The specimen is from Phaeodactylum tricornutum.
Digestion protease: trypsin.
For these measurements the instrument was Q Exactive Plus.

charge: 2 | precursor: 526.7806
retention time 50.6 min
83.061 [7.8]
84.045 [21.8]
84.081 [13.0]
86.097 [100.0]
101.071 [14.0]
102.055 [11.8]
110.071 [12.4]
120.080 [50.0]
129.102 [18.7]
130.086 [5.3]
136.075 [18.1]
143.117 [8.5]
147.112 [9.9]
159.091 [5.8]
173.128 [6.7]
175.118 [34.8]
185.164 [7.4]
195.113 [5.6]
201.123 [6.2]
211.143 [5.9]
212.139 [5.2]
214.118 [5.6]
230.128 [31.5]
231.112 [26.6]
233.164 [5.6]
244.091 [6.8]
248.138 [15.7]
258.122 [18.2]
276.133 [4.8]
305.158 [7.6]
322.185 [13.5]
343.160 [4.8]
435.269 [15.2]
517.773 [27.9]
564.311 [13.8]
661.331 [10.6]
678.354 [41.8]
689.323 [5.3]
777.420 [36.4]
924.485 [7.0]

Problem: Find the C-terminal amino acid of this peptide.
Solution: Arginine (R)

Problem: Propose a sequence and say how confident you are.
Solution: QFVNELFR (confident)

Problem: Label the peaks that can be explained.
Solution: 84.045 -> imm(E-H2O), 86.097 -> imm(L/I), 101.071 -> a1, 102.055 -> imm(E), 120.080 -> imm(F), 175.118 -> y1, 214.118 -> int. VN, 244.091 -> int. NE, 248.138 -> a2, 258.122 -> b2-H2O, 276.133 -> b2, 305.158 -> y2-NH3, 322.185 -> y2, 343.160 -> int. VNE, 435.269 -> y3, 517.773 -> precursor-H2O^2+, 564.311 -> y4, 661.331 -> y5-NH3, 678.354 -> y5, 777.420 -> y6, 924.485 -> y7